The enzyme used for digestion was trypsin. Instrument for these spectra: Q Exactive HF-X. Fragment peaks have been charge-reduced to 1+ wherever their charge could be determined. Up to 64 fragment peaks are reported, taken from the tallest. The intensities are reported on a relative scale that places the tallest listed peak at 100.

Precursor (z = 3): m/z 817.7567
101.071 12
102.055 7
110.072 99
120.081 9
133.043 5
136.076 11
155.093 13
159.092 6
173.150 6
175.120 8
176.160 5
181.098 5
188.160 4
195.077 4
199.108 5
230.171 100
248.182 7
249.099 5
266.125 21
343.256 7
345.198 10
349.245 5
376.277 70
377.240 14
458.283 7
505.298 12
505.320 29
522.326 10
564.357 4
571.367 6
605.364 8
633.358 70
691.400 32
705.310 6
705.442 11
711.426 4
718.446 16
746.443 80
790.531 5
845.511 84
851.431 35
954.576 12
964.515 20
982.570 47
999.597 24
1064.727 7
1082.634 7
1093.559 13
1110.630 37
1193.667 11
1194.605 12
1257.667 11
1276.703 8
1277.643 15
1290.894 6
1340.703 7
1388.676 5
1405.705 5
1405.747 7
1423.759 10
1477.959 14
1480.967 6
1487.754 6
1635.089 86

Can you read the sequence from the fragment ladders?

Charge 3+ and m/z 817.7567 put the neutral mass of the precursor at 2450.248 Da.

y series, reading in from the C-terminus, initial value water plus a proton (19.018):
y1 376.277: +357.259 = K(+229.16)
y2 505.320: +129.043 = E
y3 691.400: +186.080 = W
y4 851.431: +160.031 = C(+57.02)
y5 964.515: +113.084 = L/I
y6 1093.559: +129.044 = E
y7 1194.605: +101.046 = T
From the last y ion to the whole peptide (MH+): 1256.65 = residues left unassigned

Reading from the N-terminal end, the b series starts at a proton (1.007):
b1 377.240: +376.233 = F with the terminal +229.16
b2 505.298: +128.058 = Q
b3 633.358: +128.060 = Q
b4 746.443: +113.085 = L/I
b5 845.511: +99.068 = V
b6 982.570: +137.059 = H
b7 1110.630: +128.060 = Q
b8 1257.667: +147.037 = M(+15.99)
b10 1487.754: +230.087 = tentatively E + T, order unknown

The peptide in the match is [TMT6plex]-FQQLVHQM[Oxidation]TELC[Carbamidomethyl]WEK[TMT6plex], at 2450.249 Da by calculation. The masses do not tell L from I, so that choice is not read from the ladders.

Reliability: 0.99
Peaks accounted for: 101.071 [Imm-Q] | 102.055 [Imm-E] | 110.072 [Imm-H] | 120.081 [Imm-F] | 133.043 [Imm-C(cam)] | 159.092 [Imm-W] | 230.171 [whole tag] | 266.125 [internal-HQ] | 349.245 [a1] | 376.277 [y1] | 377.240 [b1] | 505.298 [b2] | 505.320 [y2] | 605.364 [a3] | 633.358 [b3] | 691.400 [y3] | 718.446 [a4] | 746.443 [b4] | 845.511 [b5] | 851.431 [y4] | 954.576 [a6] | 964.515 [y5] | 982.570 [b6] | 1082.634 [a7] | 1093.559 [y6] | 1110.630 [b7] | 1193.667 [b8-CH4SO] | 1194.605 [y7] | 1257.667 [b8] | 1277.643 [y8-CH4SO] | 1340.703 [b9-H2O] | 1405.705 [y9-CH4SO] | 1423.759 [b10-CH4SO] | 1487.754 [b10]